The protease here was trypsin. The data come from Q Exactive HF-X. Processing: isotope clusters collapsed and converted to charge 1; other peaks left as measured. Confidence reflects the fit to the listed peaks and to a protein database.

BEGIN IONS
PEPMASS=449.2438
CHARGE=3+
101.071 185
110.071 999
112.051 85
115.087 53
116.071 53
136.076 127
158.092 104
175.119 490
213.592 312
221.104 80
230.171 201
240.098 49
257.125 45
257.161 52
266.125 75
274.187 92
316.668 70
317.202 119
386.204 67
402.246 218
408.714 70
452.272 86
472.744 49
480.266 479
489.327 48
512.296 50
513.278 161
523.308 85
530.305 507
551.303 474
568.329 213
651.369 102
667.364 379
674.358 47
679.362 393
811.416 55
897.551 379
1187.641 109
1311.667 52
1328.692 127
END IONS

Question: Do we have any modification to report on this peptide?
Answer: Yes (a TMT 6/10/11-plex tag on the N-terminus).

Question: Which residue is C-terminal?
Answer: R, arginine.

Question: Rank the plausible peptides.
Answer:
- [TMT6plex]-SYAQHQQVR (prob. 99%)

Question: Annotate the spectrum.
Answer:
175.119: y1
274.187: y2
402.246: y3
530.305: y4
667.364: y5
317.202: b1
480.266: b2
551.303: b3
679.362: b4
408.714: b5 2+
472.744: b6 2+
158.092: y1-NH3
257.161: y2-NH3
512.296: y4-H2O
513.278: y4-NH3
452.272: a2
523.308: a3
651.369: a4
257.125: int. QQ
266.125: int. QH
101.071: Imm-Q
110.071: Imm-H
136.076: Imm-Y
230.171: whole tag

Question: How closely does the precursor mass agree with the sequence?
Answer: Theory gives m/z 449.2440; the error is then -0.4 ppm.

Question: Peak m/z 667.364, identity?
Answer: The ion y5 accounts for m/z 667.364: the last 5 residues (HQQVR), charge 1+.

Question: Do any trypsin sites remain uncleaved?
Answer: None.